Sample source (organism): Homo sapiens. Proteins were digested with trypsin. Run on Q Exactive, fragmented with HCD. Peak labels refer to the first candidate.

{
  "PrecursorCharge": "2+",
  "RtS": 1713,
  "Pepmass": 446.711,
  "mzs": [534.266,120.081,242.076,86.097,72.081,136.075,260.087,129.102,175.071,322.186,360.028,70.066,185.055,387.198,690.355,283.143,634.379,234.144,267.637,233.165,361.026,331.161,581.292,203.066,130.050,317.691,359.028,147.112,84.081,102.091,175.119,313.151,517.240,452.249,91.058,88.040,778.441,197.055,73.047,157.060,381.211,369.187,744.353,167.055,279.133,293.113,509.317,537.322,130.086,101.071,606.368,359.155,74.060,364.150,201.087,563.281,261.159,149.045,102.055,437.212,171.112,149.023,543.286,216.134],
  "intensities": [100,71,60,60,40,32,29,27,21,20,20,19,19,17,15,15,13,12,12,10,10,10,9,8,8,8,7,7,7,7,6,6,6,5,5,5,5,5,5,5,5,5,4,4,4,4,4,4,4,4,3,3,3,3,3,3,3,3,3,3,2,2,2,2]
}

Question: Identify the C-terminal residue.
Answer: Phenylalanine [F].

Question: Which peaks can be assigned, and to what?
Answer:
y4: 534.266
imm. F: 120.081
b3-H2O: 242.076
imm. V: 72.081
b3: 260.087
a2: 175.071
y2: 322.186
imm. P: 70.066
b2-H2O: 185.055
y6: 690.355
y4 2+: 267.637
a4: 331.161
b2: 203.066
y4-NH3: 517.240
a1: 88.040
int. PDR: 369.187
b4: 359.155
y3: 437.212

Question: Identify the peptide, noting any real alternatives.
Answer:
  DSGVPDRF - 98%